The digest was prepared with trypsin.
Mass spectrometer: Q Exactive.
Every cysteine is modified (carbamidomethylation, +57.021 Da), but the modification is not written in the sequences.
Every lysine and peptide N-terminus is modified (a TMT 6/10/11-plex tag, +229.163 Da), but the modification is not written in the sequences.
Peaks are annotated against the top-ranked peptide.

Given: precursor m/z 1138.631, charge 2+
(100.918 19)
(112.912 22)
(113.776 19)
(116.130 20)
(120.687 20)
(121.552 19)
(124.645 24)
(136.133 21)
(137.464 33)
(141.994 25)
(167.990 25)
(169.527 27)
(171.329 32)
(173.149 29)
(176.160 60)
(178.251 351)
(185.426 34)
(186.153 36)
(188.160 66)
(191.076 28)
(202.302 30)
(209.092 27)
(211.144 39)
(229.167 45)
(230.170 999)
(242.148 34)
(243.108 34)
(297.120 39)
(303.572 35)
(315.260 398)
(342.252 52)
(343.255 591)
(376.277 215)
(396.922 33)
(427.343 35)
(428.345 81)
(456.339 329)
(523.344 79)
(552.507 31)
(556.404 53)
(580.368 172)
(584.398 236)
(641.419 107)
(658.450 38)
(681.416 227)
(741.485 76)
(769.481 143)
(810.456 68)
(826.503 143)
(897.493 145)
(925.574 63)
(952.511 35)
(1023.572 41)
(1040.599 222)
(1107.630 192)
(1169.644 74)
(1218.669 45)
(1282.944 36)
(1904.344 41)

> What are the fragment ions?
376.277 is y1, 523.344 is y2, 580.368 is y3, 681.416 is y4, 810.456 is y5, 897.493 is y6, 1107.630 is y8, 343.255 is b1, 456.339 is b2, 584.398 is b3, 641.419 is b4, 769.481 is b5, 826.503 is b6, 925.574 is b7, 1040.599 is b8, 1169.644 is b9, 1218.669 is y9-H2O, 1023.572 is b8-NH3, 315.260 is a1, 428.345 is a2, 556.404 is a3, 741.485 is a5, 211.144 is int PL, 243.108 is int GQG, 230.170 is whole tag

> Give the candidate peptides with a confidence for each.
IIQGQGVDEPLSETGFK
Confidence: confident, 99%
Runners-up: -

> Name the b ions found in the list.
b1, b2, b3, b4, b5, b6, b7, b8 and b9.

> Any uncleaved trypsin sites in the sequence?
No site was missed.

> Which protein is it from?
Fructose-2,6-bisphosphatase TIGAR (TIGAR, Q9NQ88), residues 21 to 37.

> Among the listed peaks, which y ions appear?
y1, y2, y3, y4, y5, y6 and y8.